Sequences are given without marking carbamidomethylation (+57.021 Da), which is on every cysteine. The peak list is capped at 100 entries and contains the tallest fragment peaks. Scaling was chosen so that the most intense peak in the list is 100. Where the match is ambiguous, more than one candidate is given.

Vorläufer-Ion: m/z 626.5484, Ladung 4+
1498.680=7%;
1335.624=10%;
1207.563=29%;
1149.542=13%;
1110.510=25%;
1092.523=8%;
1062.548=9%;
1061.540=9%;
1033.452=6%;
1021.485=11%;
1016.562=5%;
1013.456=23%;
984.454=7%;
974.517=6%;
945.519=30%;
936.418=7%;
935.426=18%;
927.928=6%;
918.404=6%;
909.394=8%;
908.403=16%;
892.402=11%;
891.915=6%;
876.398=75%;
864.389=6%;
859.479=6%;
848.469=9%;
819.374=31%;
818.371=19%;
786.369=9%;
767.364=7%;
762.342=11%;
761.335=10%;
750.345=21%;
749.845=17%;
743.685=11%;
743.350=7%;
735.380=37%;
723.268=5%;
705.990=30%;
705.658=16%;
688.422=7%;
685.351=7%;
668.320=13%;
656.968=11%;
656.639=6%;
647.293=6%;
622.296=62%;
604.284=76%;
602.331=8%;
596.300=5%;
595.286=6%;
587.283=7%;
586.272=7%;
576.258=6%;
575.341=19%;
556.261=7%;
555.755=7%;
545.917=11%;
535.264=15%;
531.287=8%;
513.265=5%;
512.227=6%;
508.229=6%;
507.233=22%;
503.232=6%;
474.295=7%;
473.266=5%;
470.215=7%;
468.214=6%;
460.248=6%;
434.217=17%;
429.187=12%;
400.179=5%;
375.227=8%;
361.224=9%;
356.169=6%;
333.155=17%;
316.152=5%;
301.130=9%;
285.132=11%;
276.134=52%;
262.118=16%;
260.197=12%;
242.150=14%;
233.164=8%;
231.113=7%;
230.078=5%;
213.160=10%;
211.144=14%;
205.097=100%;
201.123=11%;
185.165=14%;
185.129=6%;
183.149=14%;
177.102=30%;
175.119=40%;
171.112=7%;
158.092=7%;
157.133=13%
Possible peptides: {"FGALFNAFHYGAPPHGGCAAGIDR": "high"}
Elemental formula: C114H159N33O30S; Calculated monoisotopic mass: 2502.1651 Da; Mass error: -0.3 ppm; Share of listed intensity explained: 63%; From protein: Aspartate--tRNA(Asp/Asn) ligase (aspS, Q5LUX6); Position in protein: 520-543; Observed mass: 2502.164 Da; Stretches of unproven order: F1-G2, N6-A7, G11-A12, G21-D23
Fragment assignments: 157.13 = internal AL-CO | 158.09 = y1-NH3 | 171.11 = internal GI | 175.12 = y1 | 177.10 = a2 | 185.13 = internal AL | 205.10 = b2 | 242.15 = internal GAL | 262.12 = internal FN | 276.13 = b3 | 285.13 = internal FH | 301.13 = internal HY | 333.16 = internal FNA | 356.17 = internal AFH | 429.19 = internal HYGA | 460.25 = y4 | 470.22 = internal NAFH | 507.23 = y10++ | 531.29 = y5 | 545.92 = y16+++ | 555.76 = y11++ | 556.26 = y11++ M+1 | 595.29 = y12-H2O++ | 602.33 = y6 | 604.28 = y12++ | 622.30 = parent-NH3++++ | 656.64 = y19+++ | 656.97 = y19+++ M+1 | 668.32 = y14++ | 705.66 = y20+++ | 705.99 = y20+++ M+1 | 743.35 = y21+++ | 743.69 = y21+++ M+1 | 749.85 = y15++ | 762.34 = y7 | 818.37 = y16++ | 819.37 = y8 | 876.40 = y9 | 891.92 = y17++ | 984.45 = y19++ | 1013.46 = y10 | 1110.51 = y11 | 1207.56 = y12 | 1335.62 = y14 | 1498.68 = y15
Further peaks fit a co-eluting peptide: VLMDQYNAPLISTGMAR [z=3] - 213.16 = b2 | 434.22 = y4 | 535.26 = y5 | 587.28 = b5 | 735.38 = y7 | 750.35 = b6 | 848.47 = y8 | 864.39 = b7 | 935.43 = b8 | 945.52 = y9

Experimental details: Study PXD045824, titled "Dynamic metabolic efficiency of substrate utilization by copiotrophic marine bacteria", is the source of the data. Organisms in this study: Alteromonas macleodii and Ruegeria pomeroyi DSS-3. The sample: strain: DSS-3; material: cells; medium: acetate. Enzymatic digestion was performed using trypsin. Acquisition was done on Orbitrap Fusion.